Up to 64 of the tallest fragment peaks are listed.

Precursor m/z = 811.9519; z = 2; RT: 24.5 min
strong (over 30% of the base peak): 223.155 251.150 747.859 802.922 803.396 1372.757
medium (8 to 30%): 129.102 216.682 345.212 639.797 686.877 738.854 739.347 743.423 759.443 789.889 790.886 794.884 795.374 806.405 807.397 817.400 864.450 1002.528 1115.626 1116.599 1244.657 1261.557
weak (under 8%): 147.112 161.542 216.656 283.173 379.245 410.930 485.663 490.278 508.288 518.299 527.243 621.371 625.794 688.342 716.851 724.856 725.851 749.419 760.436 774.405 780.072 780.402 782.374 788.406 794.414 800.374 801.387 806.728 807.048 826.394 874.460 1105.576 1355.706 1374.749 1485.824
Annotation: y1 (147.11), y4 (518.30), y6 (759.44), y7 (874.46), y8 (1002.53), y9 (1115.63), y10 (1244.66), y11 (1372.76), y11^2 (686.88), y12 (1485.82), y12^2 (743.42), b2 (251.15), b3 (379.25), b4 (508.29), b5 (621.37), b6 (749.42), b7 (864.45), y1-H2O (129.10), y11-NH3 (1355.71), b4-H2O (490.28), a2 (223.16)
Best match: HLKEIQDLQSRQK, firm, 99%
Modified residues: none; Theoretical neutral mass: 1621.8900 Da; Mass error: -0.5 ppm; Intensity explained: 40%; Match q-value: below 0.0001; Neutral mass: 1621.889 Da; Order not fixed by the main ion series: L8-Q9, S10-Q12

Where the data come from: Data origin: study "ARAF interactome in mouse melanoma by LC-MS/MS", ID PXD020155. Source species: Mus musculus. Conditions of this sample: strain: NRAS-mutated mouse melanoma cells; material: cultured melanoma cells; medium: HAM F-12 with 10% fetal bovine serum; extract: anti-ARAF immunoprecipitation, on-bead tryptic digest. Enzyme: trypsin. Spectra from Q Exactive HF-X, fragmentation method HCD.